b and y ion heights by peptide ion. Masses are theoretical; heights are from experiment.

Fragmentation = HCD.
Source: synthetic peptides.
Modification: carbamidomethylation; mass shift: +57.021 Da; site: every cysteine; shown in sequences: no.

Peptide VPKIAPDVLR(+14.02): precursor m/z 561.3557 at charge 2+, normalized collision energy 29
- {189.135, 3} (y1)
- {197.128, 11} (b2)
- {302.219, 1} (y2)
- {325.223, 14} (b3)
- {401.287, 8} (y3)
- {438.307, 20} (b4)
- {463.295, 34} (y8^2+)
- {509.345, 13} (b5)
- {511.821, 100} (y9^2+)
- {516.314, 1} (y4)
- {613.367, 42} (y5)
- {684.404, 60} (y6)
- {721.424, 2} (b7)
- {797.488, 56} (y7)
- {925.583, 30} (y8)
- {1022.636, 4} (y9)

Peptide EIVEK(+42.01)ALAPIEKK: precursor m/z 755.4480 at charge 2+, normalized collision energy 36
- {147.113, 10} (y1)
- {243.134, 55} (b2)
- {275.208, 27} (y2)
- {342.202, 11} (b3)
- {404.250, 17} (y3)
- {413.239, 4} (b7^2+)
- {471.245, 5} (b4)
- {517.334, 3} (y4)
- {520.329, 6} (y9^2+)
- {584.850, 3} (y10^2+)
- {614.387, 100} (y5)
- {634.385, 3} (y11^2+)
- {641.350, 5} (b5)
- {685.424, 45} (y6)
- {712.388, 6} (b6)
- {798.508, 33} (y7)
- {869.545, 58} (y8)
- {1039.651, 28} (y9)
- {1168.694, 28} (y10)
- {1267.762, 14} (y11)

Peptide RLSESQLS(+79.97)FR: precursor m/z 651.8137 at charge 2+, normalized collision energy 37
- {175.119, 100} (y1)
- {270.192, 10} (b2)
- {322.187, 56} (y2)
- {357.224, 9} (b3)
- {486.267, 51} (b4)
- {573.299, 56} (b5)
- {701.358, 86} (b6)
- {814.442, 18} (b7)

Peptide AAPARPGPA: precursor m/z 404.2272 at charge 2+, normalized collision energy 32
- {143.081, 12} (b2)
- {187.108, 8} (y2)
- {240.134, 2} (b3)
- {244.129, 2} (y3)
- {333.190, 100} (y7^2+)
- {341.182, 11} (y4)
- {368.709, 1} (y8^2+)
- {467.272, 1} (b5)
- {497.283, 13} (y5)
- {568.320, 53} (y6)
- {665.373, 62} (y7)
- {736.410, 1} (y8)